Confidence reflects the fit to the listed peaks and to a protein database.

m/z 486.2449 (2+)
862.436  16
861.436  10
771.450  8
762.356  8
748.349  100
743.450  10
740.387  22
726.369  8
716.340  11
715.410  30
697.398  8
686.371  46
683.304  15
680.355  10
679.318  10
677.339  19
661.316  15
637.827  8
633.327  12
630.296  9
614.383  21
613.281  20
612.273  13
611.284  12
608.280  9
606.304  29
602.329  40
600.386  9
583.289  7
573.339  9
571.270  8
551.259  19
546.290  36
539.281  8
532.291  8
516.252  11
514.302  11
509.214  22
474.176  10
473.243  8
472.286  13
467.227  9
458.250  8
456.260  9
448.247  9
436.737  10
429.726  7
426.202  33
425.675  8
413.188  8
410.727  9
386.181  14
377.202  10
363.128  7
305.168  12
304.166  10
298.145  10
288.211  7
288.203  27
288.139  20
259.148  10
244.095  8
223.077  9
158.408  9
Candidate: (pyro)-QQVSELER - good
Chemical formula: C40H66N12O16
Precursor mass error: +3.4 ppm
Explained intensity: 9%
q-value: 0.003
Order not fixed by the main ion series: Q1-V3, E5-L6, E7-R8
Marked peaks:
  304.17 y2
  426.20 b4
  546.29 y4
  633.33 y5

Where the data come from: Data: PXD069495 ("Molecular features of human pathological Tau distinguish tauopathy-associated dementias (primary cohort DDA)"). Derived from Homo sapiens. The sample: material: cerebral cortex; clinical group: chronic traumatic encephalopathy; extract: sarkosyl-insoluble fraction. The proteins underwent trypsin digestion. Note that the instrument was timsTOF Pro.